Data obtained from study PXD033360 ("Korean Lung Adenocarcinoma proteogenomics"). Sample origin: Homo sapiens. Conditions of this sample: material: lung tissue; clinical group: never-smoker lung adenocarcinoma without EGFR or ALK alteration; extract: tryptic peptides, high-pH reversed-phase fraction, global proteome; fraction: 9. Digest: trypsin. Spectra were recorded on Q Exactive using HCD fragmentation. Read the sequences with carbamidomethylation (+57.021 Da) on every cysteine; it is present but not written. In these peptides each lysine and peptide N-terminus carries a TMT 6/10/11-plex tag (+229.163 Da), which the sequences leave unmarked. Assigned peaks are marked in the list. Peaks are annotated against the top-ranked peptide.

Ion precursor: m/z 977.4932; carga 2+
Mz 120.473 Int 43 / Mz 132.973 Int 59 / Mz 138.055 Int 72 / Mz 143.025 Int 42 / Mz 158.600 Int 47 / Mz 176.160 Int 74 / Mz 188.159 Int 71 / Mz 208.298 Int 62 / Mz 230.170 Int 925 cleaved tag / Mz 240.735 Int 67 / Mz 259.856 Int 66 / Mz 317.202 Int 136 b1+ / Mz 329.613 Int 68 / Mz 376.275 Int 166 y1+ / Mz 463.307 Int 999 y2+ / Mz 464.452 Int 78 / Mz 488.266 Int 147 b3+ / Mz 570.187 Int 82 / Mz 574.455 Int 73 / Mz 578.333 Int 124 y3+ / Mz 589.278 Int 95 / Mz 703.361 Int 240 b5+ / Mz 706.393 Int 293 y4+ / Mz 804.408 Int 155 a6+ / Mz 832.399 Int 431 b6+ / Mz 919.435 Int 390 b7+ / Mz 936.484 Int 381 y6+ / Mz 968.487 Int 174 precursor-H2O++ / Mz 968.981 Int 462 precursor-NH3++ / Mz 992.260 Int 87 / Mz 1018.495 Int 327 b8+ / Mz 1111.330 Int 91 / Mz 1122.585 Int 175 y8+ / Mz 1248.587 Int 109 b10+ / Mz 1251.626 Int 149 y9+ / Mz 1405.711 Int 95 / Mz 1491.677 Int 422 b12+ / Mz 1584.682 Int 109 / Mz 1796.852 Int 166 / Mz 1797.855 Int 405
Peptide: SGNSQESVTEQDSK
Estimated probability: 99%
Could also be: none found
Calculated monoisotopic mass: 1952.9693 Da | Mass error: +1.3 ppm | Intensity explained: 76% | Bonds covered: 10 of 13 | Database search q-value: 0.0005 | Observed mass: 1952.972 Da | Peptide ends: one end was not made by the enzyme | Residues whose order the peaks leave open: G2-N3, S4-Q5, T9-E10